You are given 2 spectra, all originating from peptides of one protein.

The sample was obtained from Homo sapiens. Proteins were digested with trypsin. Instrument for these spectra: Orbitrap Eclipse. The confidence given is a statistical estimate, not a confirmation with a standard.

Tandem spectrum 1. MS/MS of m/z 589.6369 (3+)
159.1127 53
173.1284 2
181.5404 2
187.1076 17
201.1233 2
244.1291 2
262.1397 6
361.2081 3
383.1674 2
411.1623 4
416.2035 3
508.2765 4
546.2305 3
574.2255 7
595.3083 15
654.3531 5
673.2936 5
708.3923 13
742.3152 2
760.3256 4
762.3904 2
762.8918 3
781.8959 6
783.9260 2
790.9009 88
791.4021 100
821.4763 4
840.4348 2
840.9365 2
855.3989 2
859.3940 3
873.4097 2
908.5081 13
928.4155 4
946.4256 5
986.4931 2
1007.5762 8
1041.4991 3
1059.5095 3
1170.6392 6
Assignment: SVGSEHYVSILSFVDK
Probability: 99%
Matched peaks:
159.1127 53 a2
173.1284 2 int(SI-CO)
181.5404 2 ?
187.1076 17 b2
201.1233 2 int(SI)
244.1291 2 b3
262.1397 6 y2
361.2081 3 y3
383.1674 2 ?
411.1623 4 int(GSEH)
416.2035 3 ?
508.2765 4 y4
546.2305 3 ?
574.2255 7 ?
595.3083 15 y5
654.3531 5 y11 2+
673.2936 5 ?
708.3923 13 y6
742.3152 2 b7-H2O
760.3256 4 b7
762.3904 2 y13 2+
762.8918 3 y13 2+ isotope
781.8959 6 y14-H2O 2+
783.9260 2 ?
790.9009 88 y14 2+
791.4021 100 y14 2+ isotope
821.4763 4 y7
840.4348 2 y15 2+
840.9365 2 y15 2+ isotope
855.3989 2 ?
859.3940 3 b8
873.4097 2 ?
908.5081 13 y8
928.4155 4 b9-H2O
946.4256 5 b9
986.4931 2 ?
1007.5762 8 y9
1041.4991 3 b10-H2O
1059.5095 3 b10
1170.6392 6 y10

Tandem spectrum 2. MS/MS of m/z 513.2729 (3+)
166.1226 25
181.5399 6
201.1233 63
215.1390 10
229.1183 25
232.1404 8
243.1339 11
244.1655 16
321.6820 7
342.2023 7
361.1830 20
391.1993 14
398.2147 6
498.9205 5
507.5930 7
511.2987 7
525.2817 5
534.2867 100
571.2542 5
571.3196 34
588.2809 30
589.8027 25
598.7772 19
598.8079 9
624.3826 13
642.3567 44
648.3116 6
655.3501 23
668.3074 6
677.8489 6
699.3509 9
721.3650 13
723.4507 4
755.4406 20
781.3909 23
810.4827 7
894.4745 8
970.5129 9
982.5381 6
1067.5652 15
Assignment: DLLEPGCSVLLNHK
Probability: 99%
Matched peaks:
166.1226 25 ?
181.5399 6 ?
201.1233 63 a2
215.1390 10 int(LE-CO)
229.1183 25 b2
232.1404 8 ?
243.1339 11 int(LE)
244.1655 16 ?
321.6820 7 ?
342.2023 7 b3
361.1830 20 ?
391.1993 14 ?
398.2147 6 y3
498.9205 5 ?
507.5930 7 precursor-NH3 3+
511.2987 7 y4
525.2817 5 y10-H2O 2+
534.2867 100 y10 2+
571.2542 5 ?
571.3196 34 ?
588.2809 30 ?
589.8027 25 y11-H2O 2+
598.7772 19 ?
598.8079 9 y11 2+
624.3826 13 y5
642.3567 44 ?
648.3116 6 ?
655.3501 23 y12 2+
668.3074 6 ?
677.8489 6 ?
699.3509 9 ?
721.3650 13 ?
723.4507 4 y6
755.4406 20 ?
781.3909 23 ?
810.4827 7 y7
894.4745 8 ?
970.5129 9 y9
982.5381 6 ?
1067.5652 15 y10

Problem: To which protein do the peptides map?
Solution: 26S proteasome regulatory subunit 4 (PSMC1, P62191).

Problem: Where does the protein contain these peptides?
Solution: SVGSEHYVSILSFVDK (126-141), DLLEPGCSVLLNHK (142-155).

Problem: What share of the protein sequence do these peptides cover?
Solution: Coverage by residue: 30 of 440 (7%).